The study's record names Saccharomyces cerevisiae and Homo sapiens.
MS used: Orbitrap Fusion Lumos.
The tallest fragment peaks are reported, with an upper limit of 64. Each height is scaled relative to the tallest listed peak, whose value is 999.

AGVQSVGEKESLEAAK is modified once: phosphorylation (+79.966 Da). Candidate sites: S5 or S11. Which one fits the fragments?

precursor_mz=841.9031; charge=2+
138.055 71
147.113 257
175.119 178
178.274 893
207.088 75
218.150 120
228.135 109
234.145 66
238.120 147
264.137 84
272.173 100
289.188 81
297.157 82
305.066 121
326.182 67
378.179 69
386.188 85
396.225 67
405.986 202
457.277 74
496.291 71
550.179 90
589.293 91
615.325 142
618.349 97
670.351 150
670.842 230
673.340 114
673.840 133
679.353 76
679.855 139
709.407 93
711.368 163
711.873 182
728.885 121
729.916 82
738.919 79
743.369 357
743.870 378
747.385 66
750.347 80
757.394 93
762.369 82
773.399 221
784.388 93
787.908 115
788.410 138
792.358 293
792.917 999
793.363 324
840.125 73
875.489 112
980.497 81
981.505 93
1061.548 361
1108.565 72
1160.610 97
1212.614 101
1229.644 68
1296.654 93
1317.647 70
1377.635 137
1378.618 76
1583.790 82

The modification lies on S5, hence AGVQS[+79.9663]VGEKESLEAAK. y6 at 618.349, y8 at 875.489 and y10 at 1061.548: consistent with S5, not with S11.

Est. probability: 99%
Annotated peaks: y1 = 147.113 | y2 = 218.150 | b3 = 228.135 | y3 = 289.188 | y12-H3PO4²⁺ = 615.325 | y6 = 618.349 | y13-H3PO4²⁺ = 679.353 | y14-H3PO4²⁺ = 728.885 | y7 = 747.385 | y15-H3PO4²⁺ = 757.394 | precursor-H3PO4²⁺ = 792.917 | y8 = 875.489 | y10 = 1061.548 | y11 = 1160.610 | y12-H3PO4 = 1229.644 | b13-H3PO4 = 1296.654